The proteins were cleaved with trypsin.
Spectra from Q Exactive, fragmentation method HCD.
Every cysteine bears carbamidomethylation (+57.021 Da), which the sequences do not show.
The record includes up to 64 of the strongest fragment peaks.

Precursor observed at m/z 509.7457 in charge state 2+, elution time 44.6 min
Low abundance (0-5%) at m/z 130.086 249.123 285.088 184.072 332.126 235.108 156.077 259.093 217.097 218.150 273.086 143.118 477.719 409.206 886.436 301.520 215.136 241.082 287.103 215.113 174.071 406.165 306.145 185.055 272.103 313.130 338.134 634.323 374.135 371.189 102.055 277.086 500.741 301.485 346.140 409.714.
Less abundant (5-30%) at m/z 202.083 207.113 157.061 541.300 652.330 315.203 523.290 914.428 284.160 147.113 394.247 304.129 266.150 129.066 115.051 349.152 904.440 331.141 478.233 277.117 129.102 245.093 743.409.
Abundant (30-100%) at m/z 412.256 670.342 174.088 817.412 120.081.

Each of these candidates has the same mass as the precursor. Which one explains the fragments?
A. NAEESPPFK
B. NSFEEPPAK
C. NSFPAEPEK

NSFEEPPAK, candidate B.

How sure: 99%
Peak identities:
- 102.055: immonium E
- 120.081: immonium F
- 129.102: y(1)-H2O+
- 130.086: y(1)-NH3+
- 147.113: y(1)+
- 174.088: a(2)+
- 184.072: b(2)-H2O+
- 185.055: b(2)-NH3+
- 202.083: b(2)+
- 207.113: internal SF-CO
- 217.097: internal SF-H2O
- 218.150: y(2)+
- 235.108: internal SF
- 241.082: internal EE-H2O
- 249.123: internal FE-CO
- 259.093: internal EE
- 266.150: internal PPA
- 277.117: internal FE
- 315.203: y(3)+
- 331.141: b(3)-H2O+
- 332.126: b(3)-NH3+
- 349.152: b(3)+
- 394.247: y(4)-H2O+
- 409.206: y(7)++
- 412.256: y(4)+
- 500.741: precursor-H2O++
- 523.290: y(5)-H2O+
- 541.300: y(5)+
- 652.330: y(6)-H2O+
- 670.342: y(6)+
- 817.412: y(7)+
- 886.436: y(8)-H2O+
- 904.440: y(8)+